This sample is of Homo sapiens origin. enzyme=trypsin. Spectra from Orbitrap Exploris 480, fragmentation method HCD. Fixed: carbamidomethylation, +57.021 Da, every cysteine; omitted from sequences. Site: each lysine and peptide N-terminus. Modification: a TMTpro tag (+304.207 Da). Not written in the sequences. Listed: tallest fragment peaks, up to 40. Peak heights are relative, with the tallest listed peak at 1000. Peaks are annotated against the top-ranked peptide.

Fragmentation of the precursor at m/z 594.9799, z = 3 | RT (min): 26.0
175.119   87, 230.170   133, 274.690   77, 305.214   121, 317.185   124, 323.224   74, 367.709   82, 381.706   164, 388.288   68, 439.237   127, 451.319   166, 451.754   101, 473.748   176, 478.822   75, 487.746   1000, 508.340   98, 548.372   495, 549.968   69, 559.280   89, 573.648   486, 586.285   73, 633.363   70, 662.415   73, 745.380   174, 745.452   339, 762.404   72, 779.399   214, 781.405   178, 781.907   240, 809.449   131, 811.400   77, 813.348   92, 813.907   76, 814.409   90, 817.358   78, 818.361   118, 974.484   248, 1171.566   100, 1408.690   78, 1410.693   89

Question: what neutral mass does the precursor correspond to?
1781.918 Da; that is (m/z − 1.00728) times 3.

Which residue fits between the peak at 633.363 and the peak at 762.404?
That is a gap of 129.041, so it matches glutamate (E) (residue mass 129.043).

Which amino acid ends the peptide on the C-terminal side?
Lysine (K).

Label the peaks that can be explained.
451.32 y1+; 548.37 y2+; 274.69 y2++; 662.42 y3+; 809.45 y4+; 633.36 b3+; 317.19 b3++; 762.40 b4+; 381.71 b4++; 974.48 b6+; 487.75 b6++; 745.45 y4-CH4SO+; 745.38 b4-NH3+; 1171.57 b8-CH4SO+; 573.65 p-CH4SO+++; 305.21 whole tag

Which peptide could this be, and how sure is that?
GRDEPN[Deamidated]M[Oxidation]NPK
Certainty: 0.99

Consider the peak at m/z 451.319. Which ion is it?
It is y1+ at m/z 451.319: the last residue (K), charge 1+.

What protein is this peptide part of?
Myoferlin (MYOF, Q9NZM1), residues 1986 to 1995 (not unique: other genes encoding it, 1).